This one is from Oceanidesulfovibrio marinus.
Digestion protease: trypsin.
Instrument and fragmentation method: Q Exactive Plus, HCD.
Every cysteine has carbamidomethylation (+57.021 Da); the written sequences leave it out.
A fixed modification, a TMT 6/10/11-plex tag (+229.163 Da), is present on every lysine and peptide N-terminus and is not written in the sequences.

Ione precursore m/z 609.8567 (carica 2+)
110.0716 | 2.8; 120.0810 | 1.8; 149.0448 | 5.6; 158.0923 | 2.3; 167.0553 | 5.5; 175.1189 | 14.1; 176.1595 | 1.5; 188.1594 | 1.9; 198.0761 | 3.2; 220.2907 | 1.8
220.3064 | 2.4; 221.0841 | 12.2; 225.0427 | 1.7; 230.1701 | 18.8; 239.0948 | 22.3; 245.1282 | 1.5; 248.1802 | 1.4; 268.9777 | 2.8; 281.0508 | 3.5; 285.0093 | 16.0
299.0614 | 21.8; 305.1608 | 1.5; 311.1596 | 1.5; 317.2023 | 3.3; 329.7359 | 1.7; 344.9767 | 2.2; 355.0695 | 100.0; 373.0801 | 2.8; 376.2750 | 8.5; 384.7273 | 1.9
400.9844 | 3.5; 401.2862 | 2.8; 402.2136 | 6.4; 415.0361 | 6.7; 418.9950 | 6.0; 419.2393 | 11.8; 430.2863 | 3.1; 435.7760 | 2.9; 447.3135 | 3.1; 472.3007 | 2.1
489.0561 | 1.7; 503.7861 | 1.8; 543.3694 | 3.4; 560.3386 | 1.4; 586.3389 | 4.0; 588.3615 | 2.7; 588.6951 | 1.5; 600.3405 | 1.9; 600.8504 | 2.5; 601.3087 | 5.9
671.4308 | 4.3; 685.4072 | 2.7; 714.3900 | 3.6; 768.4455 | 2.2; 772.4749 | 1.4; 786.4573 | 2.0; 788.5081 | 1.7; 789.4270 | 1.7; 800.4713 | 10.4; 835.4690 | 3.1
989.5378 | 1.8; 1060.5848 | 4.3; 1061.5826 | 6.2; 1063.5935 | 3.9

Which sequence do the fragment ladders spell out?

At charge 2+, a precursor m/z of 609.8567 gives a neutral mass of 1217.699 Da.

The y series is read from the C-terminus and starts from water plus a proton (19.018):
y1 175.1189: +156.1011 = R
y3 419.2393: +244.1204 = perhaps F + P, or L/I + M (order unknown)
y? 789.4270: +370.1877 = a gap that this step does not resolve
From the last y ion up to MH+: 429.28 = perhaps L/I + S, or T + V, after taking off the terminal +229.16 (order unknown)

b series, N-terminal end first, starting from the mass of a proton (1.007):
b1 317.2023: +316.1950 = S with the terminal +229.16
b2 430.2863: +113.0840 = L/I
b3 543.3694: +113.0831 = L/I
b4 671.4308: +128.0614 = Q
b5 800.4713: +129.0405 = E
Delta (MH+ - H2O - last b): 400.22 = a gap that this step does not resolve

Combined: SLLQE<gap 244.1204>R. These steps give only the mass of each gap. L is written for L/I.

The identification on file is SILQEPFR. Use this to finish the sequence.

PF weighs 244.121, for the gap of 244.1204.
Total: 1217.697 Da calculated, 1217.699 Da from the precursor.

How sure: confident, 99%
Annotated peaks: 120.0810 immonium F, 158.0923 y1-NH3, 175.1189 y1, 230.1701 tag ion, 305.1608 y2-NH3, 317.2023 b1, 402.2136 y3-NH3, 419.2393 y3, 430.2863 b2, 543.3694 b3, 600.8504 precursor-H2O++, 671.4308 b4, 772.4749 a5, 789.4270 y6, 800.4713 b5